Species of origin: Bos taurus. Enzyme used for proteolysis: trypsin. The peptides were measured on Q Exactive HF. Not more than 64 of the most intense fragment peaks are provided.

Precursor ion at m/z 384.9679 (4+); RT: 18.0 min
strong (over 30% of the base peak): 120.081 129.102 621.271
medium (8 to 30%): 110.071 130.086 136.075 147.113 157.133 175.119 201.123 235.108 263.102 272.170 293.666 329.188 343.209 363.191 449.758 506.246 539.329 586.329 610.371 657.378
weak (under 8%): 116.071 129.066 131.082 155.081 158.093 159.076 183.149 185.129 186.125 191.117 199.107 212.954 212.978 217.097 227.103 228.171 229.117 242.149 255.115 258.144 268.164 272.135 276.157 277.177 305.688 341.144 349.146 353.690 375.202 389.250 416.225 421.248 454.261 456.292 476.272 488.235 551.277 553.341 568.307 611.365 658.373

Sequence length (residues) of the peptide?
15 residues in total.

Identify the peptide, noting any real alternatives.
KVPENAGALAGKEPR (confidence 99%)

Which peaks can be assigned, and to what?
m/z 158.093: y1-17
m/z 175.119: y1
m/z 228.171: b2
m/z 242.149: internal GAL
m/z 272.170: y2
m/z 293.666: y5^2
m/z 329.188: y6^2
m/z 341.144: internal PEN
m/z 375.202: b8-18^2
m/z 421.248: y8^2
m/z 449.758: y9^2
m/z 454.261: b4
m/z 476.272: b10^2
m/z 551.277: b5-17
m/z 568.307: b5
m/z 586.329: y5
m/z 657.378: y6
Likely also present: SAGPLPAR, 2+, precursor 384.72. Ions: b2 159.076, y3 343.209, y4 456.292, y5 553.341, y6 610.371